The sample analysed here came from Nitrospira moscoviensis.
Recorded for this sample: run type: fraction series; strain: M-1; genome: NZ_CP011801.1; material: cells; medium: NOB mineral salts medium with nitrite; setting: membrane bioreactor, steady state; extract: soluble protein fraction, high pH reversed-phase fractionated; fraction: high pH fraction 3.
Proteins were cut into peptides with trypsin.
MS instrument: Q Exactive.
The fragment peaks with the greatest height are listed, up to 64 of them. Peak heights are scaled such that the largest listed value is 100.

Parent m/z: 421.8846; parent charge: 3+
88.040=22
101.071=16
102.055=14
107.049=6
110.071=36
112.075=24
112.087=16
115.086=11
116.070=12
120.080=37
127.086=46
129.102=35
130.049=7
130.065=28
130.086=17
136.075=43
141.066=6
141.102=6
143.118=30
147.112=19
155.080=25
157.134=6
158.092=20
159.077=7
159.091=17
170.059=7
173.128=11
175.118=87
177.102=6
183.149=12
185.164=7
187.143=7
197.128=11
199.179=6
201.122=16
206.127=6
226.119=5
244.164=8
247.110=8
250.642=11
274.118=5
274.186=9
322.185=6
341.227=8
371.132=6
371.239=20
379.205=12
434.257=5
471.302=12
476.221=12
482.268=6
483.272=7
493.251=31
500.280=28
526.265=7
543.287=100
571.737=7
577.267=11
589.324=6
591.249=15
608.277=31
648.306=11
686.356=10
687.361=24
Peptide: RLASDIDNGFR
ID confidence: firm, 99%
Modified residues: none | Elemental formula: C53H86N18O18 | Theoretical neutral mass: 1262.6367 Da | Intensity explained: 41% | Bonds covered: 7 of 10 | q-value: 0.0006 | Protein's organism: Nitrospira moscoviensis | Stretches of unproven order: R1-A3, S4-D5
Fragment annotation: 88.040: Imm-D, 112.087: Imm-R-NH3, 120.080: Imm-F, 127.086: b2-NH3 2+, 158.092: y1-NH3, 175.118: y1, 322.185: y2, 341.227: b3, 379.205: y3, 476.221: y4-NH3, 493.251: y4, 526.265: b5-NH3, 543.287: b5, 591.249: y5-NH3, 608.277: y5